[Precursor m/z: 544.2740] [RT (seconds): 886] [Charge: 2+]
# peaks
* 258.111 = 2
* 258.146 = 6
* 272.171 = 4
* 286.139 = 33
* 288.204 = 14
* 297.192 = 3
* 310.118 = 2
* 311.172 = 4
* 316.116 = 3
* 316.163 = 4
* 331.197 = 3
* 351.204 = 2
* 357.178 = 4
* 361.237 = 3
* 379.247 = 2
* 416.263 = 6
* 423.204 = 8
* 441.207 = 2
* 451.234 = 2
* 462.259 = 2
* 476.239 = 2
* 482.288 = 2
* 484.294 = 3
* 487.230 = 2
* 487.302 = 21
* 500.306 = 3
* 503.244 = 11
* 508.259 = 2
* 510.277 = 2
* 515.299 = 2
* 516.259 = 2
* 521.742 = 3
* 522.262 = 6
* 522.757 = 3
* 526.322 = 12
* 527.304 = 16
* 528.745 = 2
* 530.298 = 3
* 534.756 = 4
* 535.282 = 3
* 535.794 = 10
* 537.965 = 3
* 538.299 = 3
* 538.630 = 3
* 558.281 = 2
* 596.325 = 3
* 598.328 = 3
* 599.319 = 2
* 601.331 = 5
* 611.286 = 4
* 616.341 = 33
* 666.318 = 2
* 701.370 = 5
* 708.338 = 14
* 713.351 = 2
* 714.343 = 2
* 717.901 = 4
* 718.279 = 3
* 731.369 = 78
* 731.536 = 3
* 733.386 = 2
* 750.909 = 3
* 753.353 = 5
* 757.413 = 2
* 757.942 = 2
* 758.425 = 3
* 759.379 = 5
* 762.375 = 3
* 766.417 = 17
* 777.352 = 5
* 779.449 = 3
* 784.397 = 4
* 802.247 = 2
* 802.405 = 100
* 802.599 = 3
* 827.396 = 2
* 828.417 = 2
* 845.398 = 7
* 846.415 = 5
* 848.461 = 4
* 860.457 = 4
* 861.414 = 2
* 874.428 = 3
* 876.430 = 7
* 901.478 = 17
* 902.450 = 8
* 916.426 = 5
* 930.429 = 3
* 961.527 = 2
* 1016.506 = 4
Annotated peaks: y2 +LR (288.20), y3 +Q (416.26), y4 +A (487.30), y5 +E (616.34), y6 +D (731.37), y7 +A (802.41), y8 +V (901.48), y8²⁺ (451.23), y9 +D (1016.51), b3 +ADV (286.14), b4 +A (357.18), y5-H2O (598.33), y5-NH3 (599.32), y6-H2O (713.35), y6-NH3 (714.34), y7-H2O (784.40), a3 (258.15), internal ADE (316.12)
Matches: {"ADVADEAQLR": 0.99}
Mods: none; Monoisotopic mass: 1086.5306 Da; Mass error: +2.7 ppm; Share of listed intensity explained: 53%; Bond coverage: 8 of 9; Protein: Polyketide synthase type I (MXAN_3620, Q1D6B6); Protein's organism: Myxococcus xanthus

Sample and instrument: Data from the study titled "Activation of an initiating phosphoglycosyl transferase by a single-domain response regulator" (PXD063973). Taxon: Myxococcus xanthus DK 1622. Recorded for this sample: strain: DK1622 background; material: cells. Protease for the digest: trypsin. Instrument used: Orbitrap Exploris 480. Fragmentation used: HCD.